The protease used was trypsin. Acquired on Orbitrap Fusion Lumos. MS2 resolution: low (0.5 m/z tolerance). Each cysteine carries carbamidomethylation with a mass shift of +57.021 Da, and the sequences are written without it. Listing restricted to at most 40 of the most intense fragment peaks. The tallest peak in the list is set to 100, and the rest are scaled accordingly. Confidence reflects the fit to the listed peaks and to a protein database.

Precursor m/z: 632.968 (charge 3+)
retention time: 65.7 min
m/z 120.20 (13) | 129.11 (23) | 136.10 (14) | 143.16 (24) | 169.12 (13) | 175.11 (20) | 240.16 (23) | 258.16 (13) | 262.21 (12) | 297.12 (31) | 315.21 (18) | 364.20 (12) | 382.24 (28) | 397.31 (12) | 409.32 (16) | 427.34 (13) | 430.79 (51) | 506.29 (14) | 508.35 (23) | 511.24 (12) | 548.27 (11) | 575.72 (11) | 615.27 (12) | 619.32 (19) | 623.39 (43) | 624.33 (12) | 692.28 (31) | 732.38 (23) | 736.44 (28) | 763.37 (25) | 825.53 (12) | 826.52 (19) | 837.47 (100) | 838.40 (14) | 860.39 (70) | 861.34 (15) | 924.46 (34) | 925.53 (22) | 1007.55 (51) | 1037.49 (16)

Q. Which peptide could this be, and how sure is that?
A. MPSVHSVDALPAWDESR (very strong, 99%)

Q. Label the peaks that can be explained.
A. 175.11 -> y1, 262.21 -> y2, 382.24 -> y6++, 427.34 -> b8++, 430.79 -> y7++, 506.29 -> y4, 692.28 -> y5, 763.37 -> y6, 860.39 -> y7, 861.34 -> y7 isotope, 924.46 -> b9, 925.53 -> b9 isotope, 1037.49 -> b10

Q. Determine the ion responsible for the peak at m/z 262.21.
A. The peak at m/z 262.21 is assigned to y2, which represents the last 2 residues (SR), charge 1+.

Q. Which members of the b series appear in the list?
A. b8, b9 and b10.